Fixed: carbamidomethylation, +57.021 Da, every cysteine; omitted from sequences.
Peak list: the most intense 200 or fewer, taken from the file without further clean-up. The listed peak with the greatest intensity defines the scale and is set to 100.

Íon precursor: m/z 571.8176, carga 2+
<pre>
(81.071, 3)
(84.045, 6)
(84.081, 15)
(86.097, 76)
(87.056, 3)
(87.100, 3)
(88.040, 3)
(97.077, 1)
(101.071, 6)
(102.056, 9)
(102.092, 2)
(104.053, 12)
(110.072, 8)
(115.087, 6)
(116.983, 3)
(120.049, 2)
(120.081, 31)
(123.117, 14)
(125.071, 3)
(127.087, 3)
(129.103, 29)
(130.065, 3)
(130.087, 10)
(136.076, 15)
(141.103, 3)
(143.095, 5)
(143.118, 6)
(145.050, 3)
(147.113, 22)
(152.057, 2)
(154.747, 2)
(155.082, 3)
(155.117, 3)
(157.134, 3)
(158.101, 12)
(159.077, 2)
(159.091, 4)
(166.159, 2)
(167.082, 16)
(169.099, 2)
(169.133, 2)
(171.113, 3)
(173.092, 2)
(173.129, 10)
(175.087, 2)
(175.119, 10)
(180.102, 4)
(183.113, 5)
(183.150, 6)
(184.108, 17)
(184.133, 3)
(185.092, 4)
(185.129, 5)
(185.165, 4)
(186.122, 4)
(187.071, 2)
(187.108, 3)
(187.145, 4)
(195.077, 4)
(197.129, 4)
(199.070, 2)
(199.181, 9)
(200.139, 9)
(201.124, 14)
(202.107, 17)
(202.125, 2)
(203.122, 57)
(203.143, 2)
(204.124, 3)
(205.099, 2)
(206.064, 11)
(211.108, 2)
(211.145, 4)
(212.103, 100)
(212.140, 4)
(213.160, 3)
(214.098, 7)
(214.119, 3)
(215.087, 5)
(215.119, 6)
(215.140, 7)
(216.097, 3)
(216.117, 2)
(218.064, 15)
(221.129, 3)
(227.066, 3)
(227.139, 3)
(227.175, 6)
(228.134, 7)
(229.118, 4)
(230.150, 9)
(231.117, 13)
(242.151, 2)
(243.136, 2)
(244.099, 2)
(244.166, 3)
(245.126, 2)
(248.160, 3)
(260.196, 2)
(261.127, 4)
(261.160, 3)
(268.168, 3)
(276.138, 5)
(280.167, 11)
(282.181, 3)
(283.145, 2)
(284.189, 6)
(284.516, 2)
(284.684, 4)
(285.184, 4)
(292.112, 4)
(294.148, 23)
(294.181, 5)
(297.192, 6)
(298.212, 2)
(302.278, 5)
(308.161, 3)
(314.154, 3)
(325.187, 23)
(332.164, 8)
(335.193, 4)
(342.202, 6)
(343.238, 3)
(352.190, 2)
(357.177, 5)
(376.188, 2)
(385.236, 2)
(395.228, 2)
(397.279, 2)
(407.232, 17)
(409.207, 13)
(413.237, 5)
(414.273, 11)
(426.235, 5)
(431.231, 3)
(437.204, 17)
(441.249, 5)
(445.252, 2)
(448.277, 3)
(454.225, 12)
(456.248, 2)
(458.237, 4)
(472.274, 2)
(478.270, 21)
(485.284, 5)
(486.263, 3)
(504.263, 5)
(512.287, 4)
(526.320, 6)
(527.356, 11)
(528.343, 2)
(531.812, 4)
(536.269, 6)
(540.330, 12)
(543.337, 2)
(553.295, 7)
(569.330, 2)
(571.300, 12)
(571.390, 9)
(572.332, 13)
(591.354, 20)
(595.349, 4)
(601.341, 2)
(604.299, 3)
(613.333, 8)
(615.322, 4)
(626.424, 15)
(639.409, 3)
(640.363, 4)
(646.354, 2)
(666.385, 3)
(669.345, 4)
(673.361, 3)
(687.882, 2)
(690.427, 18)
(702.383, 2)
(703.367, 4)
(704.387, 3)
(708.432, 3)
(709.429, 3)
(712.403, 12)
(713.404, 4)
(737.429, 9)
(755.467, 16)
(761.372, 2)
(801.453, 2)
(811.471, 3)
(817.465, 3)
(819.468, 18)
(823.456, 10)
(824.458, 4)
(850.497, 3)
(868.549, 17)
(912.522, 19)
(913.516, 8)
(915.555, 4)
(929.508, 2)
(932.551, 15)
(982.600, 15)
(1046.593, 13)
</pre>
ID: MVTVVTAFFK, 99%
Modifications: none
Elemental formula: C55H87N11O13S
Error: +0.1 ppm
Explained intensity: 18%
Bond coverage: 8 of 9
Protein match: Uncharacterized protein (Esi_0035_0038, D7FYT1)
Position in protein: 131-140
Protein's organism: Ectocarpus siliculosus
Observed mass: 1141.621 Da
Stretches of unproven order: M1-V2
Ion assignments: 147.113 [y1] | 294.181 [y2] | 441.249 [y3] | 512.287 [y4] | 613.333 [y5] | 712.403 [y6] | 811.471 [y7] | 912.522 [y8] | 231.117 [b2] | 332.164 [b3] | 431.231 [b4] | 702.383 [b7] | 129.103 [y1-H2O] | 130.087 [y1-NH3] | 314.154 [b3-H2O] | 203.122 [a2] | 84.081 [immonium K-NH3] | 104.053 [immonium M] | 120.081 [immonium F] | 204.124 [a2 M+1] | 713.404 [y6 M+1]

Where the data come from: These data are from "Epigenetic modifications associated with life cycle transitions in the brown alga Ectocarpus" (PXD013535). organism=Ectocarpus siliculosus. Recorded for this sample: strain: Ec32; material: histones from isolated nuclei; extract: acid-extracted histones, SDS-PAGE gel band, protease digest. Digestion: trypsin. Instrument and fragmentation method: Q Exactive HF-X, HCD.